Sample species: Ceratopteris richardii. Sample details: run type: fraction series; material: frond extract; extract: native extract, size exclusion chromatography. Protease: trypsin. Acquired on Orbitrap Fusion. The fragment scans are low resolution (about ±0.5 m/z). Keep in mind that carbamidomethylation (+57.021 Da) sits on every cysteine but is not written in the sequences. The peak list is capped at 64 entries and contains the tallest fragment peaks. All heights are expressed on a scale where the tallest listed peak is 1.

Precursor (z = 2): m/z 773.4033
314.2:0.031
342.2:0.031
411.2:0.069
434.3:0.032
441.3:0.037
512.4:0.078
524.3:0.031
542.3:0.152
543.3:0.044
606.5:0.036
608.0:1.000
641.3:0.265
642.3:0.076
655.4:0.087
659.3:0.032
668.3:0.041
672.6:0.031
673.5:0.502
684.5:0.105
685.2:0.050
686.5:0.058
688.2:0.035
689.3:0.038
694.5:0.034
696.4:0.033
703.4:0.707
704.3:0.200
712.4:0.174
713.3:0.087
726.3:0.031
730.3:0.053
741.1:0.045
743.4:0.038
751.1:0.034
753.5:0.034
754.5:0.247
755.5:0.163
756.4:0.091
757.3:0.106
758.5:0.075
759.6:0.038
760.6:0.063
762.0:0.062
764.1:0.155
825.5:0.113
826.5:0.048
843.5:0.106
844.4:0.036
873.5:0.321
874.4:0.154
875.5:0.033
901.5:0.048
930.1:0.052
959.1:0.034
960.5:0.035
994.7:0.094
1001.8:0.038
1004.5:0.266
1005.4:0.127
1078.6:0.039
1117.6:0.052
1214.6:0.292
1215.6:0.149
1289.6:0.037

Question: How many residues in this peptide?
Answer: It has 14 residues.

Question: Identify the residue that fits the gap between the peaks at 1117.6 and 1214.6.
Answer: The gap equals 97.0 and corresponds to proline (P), which has a residue mass of 97.1.

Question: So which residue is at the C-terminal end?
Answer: Residue: arginine (R).

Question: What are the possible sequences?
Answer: ISMPIMVAPTAMQR (firm, 99%)

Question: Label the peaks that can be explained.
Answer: 434.3: y3; 703.4: y6; 873.5: y8; 1004.5: y9; 1117.6: y10; 1214.6: y11; 608.0: y11^2+; 542.3: b5; 843.5: b8; 757.3: y7-NH3; 314.2: b3-H2O; 411.2: b4-H2O; 524.3: b5-H2O; 655.4: b6-H2O; 754.5: b7-H2O; 825.5: b8-H2O; 673.5: y12^2+ or b6; 543.3: b5 M+1; 704.3: y6 M+1; 826.5: b8-H2O M+1; 844.4: b8 M+1; 874.4: y8 M+1; 1005.4: y9 M+1; 1215.6: y11 M+1

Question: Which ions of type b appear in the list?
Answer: b5 and b8.